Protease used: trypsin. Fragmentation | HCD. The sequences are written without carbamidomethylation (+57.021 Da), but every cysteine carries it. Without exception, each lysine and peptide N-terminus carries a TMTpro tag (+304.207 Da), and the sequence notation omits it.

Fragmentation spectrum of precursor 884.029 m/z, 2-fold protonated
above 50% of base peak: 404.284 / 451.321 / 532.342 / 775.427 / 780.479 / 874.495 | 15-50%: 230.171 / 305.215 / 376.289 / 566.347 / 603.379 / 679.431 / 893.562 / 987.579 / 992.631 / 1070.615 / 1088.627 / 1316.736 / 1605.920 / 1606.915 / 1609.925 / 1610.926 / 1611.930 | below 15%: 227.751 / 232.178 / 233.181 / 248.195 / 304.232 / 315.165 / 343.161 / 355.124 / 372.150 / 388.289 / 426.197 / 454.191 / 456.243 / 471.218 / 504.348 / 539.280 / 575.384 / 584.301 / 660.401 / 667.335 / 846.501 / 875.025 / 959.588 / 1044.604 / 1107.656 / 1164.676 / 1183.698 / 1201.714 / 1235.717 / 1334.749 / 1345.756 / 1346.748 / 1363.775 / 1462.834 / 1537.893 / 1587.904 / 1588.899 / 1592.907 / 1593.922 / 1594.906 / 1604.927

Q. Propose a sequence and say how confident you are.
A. VQAGDVITIDK
Probability: 0.99

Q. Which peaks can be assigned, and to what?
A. 451.321 y1 | 566.347 y2 | 679.431 y3 | 780.479 y4 | 893.562 y5 | 992.631 y6 | 1107.656 y7 | 1164.676 y8 | 1235.717 y9 | 1363.775 y10 | 404.284 b1 | 532.342 b2 | 603.379 b3 | 660.401 b4 | 775.427 b5 | 874.495 b6 | 987.579 b7 | 1088.627 b8 | 1201.714 b9 | 1316.736 b10 | 1345.756 y10-H2O | 1346.748 y10-NH3 | 1070.615 b8-H2O | 1183.698 b9-H2O | 376.289 a1 | 504.348 a2 | 575.384 a3 | 846.501 a6 | 959.588 a7 | 875.025 precursor-H2O^2 | 343.161 int(AGDV) | 372.150 int(QAGD) | 305.215 cleaved tag

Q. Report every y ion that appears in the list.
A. y1, y2, y3, y4, y5, y6, y7, y8, y9 and y10.

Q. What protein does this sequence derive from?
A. RuvB-like 2 (RUVBL2, Q9Y230), residues 187 to 197.

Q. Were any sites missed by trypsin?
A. No, none.

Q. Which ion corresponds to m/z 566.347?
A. The peak at m/z 566.347 is y2: the last 2 residues (DK), charge 1+.